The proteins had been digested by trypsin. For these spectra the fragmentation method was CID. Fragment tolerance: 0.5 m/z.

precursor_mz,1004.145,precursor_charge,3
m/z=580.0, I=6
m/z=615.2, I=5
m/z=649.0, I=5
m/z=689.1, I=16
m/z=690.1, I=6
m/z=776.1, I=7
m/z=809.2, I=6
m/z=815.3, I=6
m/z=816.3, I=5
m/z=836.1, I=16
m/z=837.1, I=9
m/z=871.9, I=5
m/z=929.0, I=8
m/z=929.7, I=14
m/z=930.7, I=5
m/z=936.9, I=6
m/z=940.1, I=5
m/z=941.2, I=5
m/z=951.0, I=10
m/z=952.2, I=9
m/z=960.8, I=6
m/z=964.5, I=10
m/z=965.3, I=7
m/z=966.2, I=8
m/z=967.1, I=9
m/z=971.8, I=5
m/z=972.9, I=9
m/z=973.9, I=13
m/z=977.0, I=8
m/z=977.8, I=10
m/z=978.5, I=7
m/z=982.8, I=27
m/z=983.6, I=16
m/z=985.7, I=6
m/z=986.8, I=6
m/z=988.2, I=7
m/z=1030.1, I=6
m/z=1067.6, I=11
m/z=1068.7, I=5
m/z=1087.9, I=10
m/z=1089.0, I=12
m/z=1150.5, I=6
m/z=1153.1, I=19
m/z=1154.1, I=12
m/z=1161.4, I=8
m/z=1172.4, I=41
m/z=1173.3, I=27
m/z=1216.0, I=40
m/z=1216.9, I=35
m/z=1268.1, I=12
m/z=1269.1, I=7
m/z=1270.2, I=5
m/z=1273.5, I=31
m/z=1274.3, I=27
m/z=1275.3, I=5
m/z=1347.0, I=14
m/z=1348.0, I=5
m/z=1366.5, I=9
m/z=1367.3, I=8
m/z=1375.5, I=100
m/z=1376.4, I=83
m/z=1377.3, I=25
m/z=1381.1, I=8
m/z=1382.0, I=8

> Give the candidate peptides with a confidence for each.
LM(ox)GFDSPIFNALAHVLDSDDFPSSGVDK [99%]

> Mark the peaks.
1375.5 is y26++; 1172.4 is y22++; 1216.0 is y23++; 1273.5 is y24++; 1153.1 is y11; 836.1 is y8; 689.1 is y7; 929.7 is b17++; 1347.0 is y25++; 1268.1 is y12; 1154.1 is y11 isotope; 1067.6 is y20++; 951.0 is y9; 1087.9 is b20++; 837.1 is y8 isotope; 972.9 is b18++; 1161.4 is b21++; 1269.1 is y12 isotope; 936.9 is y18++; 580.0 is b5; 815.3 is b15++; 1030.1 is b19++; 690.1 is y7 isotope; 809.2 is y15++; 649.0 is b6-H2O

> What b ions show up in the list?
b5, b15, b17, b18, b19, b20 and b21.

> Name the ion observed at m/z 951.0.
m/z: 951.0 | Ion: y9 | Description: the last 9 residues (DFPSSGVDK), charge 1+

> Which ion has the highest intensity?
m/z 1375.5 is due to y26++, that is, the last 26 residues (GFDSPIFNALAHVLDSDDFPSSGVDK), charge 2+.